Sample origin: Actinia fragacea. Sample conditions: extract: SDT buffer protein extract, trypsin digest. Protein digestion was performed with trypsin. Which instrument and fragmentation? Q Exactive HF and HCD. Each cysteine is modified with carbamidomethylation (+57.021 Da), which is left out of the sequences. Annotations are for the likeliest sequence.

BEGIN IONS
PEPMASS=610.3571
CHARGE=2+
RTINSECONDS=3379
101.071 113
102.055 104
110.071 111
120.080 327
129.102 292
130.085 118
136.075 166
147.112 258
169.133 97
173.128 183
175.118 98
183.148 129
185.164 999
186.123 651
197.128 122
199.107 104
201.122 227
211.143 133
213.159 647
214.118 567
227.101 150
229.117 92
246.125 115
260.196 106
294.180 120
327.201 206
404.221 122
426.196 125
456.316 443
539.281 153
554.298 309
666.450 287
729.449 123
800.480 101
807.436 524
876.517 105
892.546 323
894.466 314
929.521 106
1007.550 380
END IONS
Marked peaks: 147.112 = y1 +K | 294.180 = y2 +F | 554.298 = y4 +PY | 807.436 = y7 +PVG | 404.221 = y7++ | 894.466 = y8 +S | 1007.550 = y9 +L | 213.159 = b2 +VI | 129.102 = y1-H2O | 130.085 = y1-NH3 | 185.164 = a2 | 169.133 = int. PV-CO | 173.128 = int. LS-CO | 197.128 = int. PV | 201.122 = int. LS | 120.080 = immonium F | 136.075 = immonium Y
Suggested sequence: VILSPVGPYFK
Match confidence: 99%
Molecular formula: C61H94N12O14; Calculated monoisotopic mass: 1218.7012 Da; Mass error: -1.3 ppm; Neutral mass: 1218.700 Da; Specificity: one end was not made by the enzyme; Order taken from the database: V1-I2, P5-G7, P8-Y9